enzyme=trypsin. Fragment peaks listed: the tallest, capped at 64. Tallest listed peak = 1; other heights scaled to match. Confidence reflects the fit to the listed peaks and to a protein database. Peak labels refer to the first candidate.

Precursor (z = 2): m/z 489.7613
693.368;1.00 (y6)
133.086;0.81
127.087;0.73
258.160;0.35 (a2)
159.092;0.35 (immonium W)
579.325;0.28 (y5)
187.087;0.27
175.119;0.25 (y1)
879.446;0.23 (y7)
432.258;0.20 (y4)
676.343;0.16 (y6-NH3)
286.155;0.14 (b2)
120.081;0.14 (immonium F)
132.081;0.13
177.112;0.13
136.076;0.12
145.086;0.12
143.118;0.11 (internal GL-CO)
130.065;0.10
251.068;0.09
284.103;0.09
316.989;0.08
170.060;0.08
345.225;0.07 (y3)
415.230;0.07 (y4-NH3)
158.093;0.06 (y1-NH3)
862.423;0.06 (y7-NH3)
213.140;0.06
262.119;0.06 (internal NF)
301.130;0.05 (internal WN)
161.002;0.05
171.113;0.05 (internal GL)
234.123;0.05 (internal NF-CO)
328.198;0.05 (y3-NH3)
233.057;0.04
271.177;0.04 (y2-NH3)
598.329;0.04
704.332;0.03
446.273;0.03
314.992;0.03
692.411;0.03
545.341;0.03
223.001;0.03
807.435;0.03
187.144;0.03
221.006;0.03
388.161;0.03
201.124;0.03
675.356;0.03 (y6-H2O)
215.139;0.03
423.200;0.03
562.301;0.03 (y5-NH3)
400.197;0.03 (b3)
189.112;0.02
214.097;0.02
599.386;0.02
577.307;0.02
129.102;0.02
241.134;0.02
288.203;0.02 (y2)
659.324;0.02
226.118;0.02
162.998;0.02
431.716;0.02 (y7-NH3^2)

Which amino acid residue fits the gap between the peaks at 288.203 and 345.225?
With a residue mass of 57.021, glycine (G) matches the gap of 57.022.

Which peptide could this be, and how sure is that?
VWNFSGLR (prob. 99%)

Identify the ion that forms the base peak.
The peak at m/z 693.368 belongs to y6, i.e. the last 6 residues (NFSGLR), charge 1+.

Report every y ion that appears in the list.
y1, y2, y3, y4, y5, y6 and y7.